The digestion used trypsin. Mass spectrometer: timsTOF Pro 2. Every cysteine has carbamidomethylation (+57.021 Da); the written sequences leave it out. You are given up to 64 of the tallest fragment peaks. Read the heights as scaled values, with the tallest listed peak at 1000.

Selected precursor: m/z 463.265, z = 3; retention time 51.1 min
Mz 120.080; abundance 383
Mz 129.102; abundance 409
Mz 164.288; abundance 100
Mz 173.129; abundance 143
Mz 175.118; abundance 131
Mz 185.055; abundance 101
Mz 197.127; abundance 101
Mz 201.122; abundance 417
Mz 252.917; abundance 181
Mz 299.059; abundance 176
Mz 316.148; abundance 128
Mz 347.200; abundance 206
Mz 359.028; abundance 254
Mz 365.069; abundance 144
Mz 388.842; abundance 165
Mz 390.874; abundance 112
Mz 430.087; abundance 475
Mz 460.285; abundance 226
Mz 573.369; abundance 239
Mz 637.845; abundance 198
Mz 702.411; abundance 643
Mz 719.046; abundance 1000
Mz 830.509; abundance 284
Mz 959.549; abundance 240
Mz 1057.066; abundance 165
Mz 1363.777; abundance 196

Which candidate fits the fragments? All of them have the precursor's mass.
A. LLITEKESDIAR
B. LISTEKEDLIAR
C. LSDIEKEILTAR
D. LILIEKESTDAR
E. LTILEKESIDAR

C, that is, LSDIEKEILTAR. Matches among the b and y ions: 2 for A, 2 for B, 10 for C, 2 for D and 2 for E.

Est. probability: 0.99
Fragment assignments:
175.118: y1
347.200: y3
460.285: y4
573.369: y5
702.411: y6
830.509: y7
959.549: y8
637.845: y11²⁺
201.122: b2
316.148: b3
173.129: a2